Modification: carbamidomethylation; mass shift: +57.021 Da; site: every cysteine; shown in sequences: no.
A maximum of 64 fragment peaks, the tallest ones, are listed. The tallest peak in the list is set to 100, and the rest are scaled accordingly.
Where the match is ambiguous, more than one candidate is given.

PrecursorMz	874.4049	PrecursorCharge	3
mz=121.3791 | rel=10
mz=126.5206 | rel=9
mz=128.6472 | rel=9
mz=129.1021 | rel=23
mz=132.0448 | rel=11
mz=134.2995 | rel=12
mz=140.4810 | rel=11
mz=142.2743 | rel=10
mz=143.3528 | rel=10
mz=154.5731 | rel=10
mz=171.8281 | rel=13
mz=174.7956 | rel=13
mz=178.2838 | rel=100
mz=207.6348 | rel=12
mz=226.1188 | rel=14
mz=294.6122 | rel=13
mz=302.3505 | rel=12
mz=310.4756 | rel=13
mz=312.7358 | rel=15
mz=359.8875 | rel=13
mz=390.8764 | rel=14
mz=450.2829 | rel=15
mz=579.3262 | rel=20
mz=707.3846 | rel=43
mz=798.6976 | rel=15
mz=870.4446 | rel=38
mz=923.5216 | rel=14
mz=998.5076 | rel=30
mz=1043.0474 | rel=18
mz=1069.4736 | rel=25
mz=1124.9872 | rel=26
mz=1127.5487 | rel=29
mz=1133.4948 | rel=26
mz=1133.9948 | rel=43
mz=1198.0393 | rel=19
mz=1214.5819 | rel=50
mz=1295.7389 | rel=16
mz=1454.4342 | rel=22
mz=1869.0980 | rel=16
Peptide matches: {"LNKEM(+15.99)VEGM(+15.99)GGTQSEQYQEFRK": 0.90}
Mass error: +1.2 ppm
Explained intensity: 44%
Bond coverage: 9 of 21
Protein match: Phosphatidylinositol 3-kinase catalytic subunit type 3 (PIK3C3, Q8NEB9)
Organism: Homo sapiens
Precursor neutral mass: 2620.193 Da
Residues the ladder does not order: L1-N2, E4-Q13, F20-K22
Peak identities:
mz=121.3791 | rel=10 | id=unassigned
mz=126.5206 | rel=9 | id=unassigned
mz=128.6472 | rel=9 | id=unassigned
mz=129.1021 | rel=23 | id=y1-H2O
mz=132.0448 | rel=11 | id=unassigned
mz=134.2995 | rel=12 | id=unassigned
mz=140.4810 | rel=11 | id=unassigned
mz=142.2743 | rel=10 | id=unassigned
mz=143.3528 | rel=10 | id=unassigned
mz=154.5731 | rel=10 | id=unassigned
mz=171.8281 | rel=13 | id=unassigned
mz=174.7956 | rel=13 | id=unassigned
mz=178.2838 | rel=100 | id=unassigned
mz=207.6348 | rel=12 | id=unassigned
mz=226.1188 | rel=14 | id=unassigned
mz=294.6122 | rel=13 | id=unassigned
mz=302.3505 | rel=12 | id=unassigned
mz=310.4756 | rel=13 | id=unassigned
mz=312.7358 | rel=15 | id=unassigned
mz=359.8875 | rel=13 | id=unassigned
mz=390.8764 | rel=14 | id=unassigned
mz=450.2829 | rel=15 | id=y3
mz=579.3262 | rel=20 | id=y4
mz=707.3846 | rel=43 | id=y5
mz=798.6976 | rel=15 | id=y20+++
mz=870.4446 | rel=38 | id=y6
mz=923.5216 | rel=14 | id=unassigned
mz=998.5076 | rel=30 | id=y7
mz=1043.0474 | rel=18 | id=unassigned
mz=1069.4736 | rel=25 | id=unassigned
mz=1124.9872 | rel=26 | id=y19-NH3++
mz=1127.5487 | rel=29 | id=y8
mz=1133.4948 | rel=26 | id=y19++
mz=1133.9948 | rel=43 | id=y19++ iso1
mz=1198.0393 | rel=19 | id=unassigned
mz=1214.5819 | rel=50 | id=y9
mz=1295.7389 | rel=16 | id=unassigned
mz=1454.4342 | rel=22 | id=unassigned
mz=1869.0980 | rel=16 | id=unassigned

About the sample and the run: Source organism: Homo sapiens. Experimental condition: material: SDS-PAGE gel band of crosslinked product (~126 kDa); treatment: crosslinking with Rab5a(Q79L)-GTP carrying BrCO6K at position 84; crosslinking partner: VPS34 complex II. Proteins were cut into peptides with trypsin. Instrument of acquisition: Orbitrap Fusion Lumos.